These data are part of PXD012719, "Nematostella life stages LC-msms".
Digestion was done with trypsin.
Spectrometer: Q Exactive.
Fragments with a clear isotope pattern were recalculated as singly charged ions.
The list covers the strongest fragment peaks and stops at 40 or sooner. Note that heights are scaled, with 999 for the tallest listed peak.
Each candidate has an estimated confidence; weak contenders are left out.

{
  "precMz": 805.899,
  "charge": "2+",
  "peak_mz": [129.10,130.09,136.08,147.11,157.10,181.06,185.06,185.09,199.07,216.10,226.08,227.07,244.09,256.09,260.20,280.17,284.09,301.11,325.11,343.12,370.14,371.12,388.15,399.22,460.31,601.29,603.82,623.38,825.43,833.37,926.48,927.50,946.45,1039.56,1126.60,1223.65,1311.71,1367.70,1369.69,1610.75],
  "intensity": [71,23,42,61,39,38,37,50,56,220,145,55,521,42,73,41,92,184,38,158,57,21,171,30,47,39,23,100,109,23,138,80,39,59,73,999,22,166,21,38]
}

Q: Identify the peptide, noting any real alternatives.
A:
1. NEGSPSLTSDYSILK	99%

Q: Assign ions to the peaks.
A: 129.10 = y1-18, 130.09 = y1-17, 136.08 = imm Y, 147.11 = y1, 157.10 = SP-28 internal, 185.09 = SP internal, 216.10 = a2, 226.08 = b2-18, 227.07 = b2-17, 244.09 = b2, 260.20 = y2, 284.09 = b3-17, 301.11 = b3, 370.14 = b4-18, 371.12 = b4-17, 388.15 = b4, 399.22 = PSLT internal, 460.31 = y4, 623.38 = y5, 825.43 = y7, 926.48 = y8, 1039.56 = y9, 1126.60 = y10, 1223.65 = y11, 1367.70 = y13

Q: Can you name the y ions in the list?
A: y1, y2, y4, y5, y7, y8, y9, y10, y11 and y13.

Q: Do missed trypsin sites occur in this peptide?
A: No missed cleavages.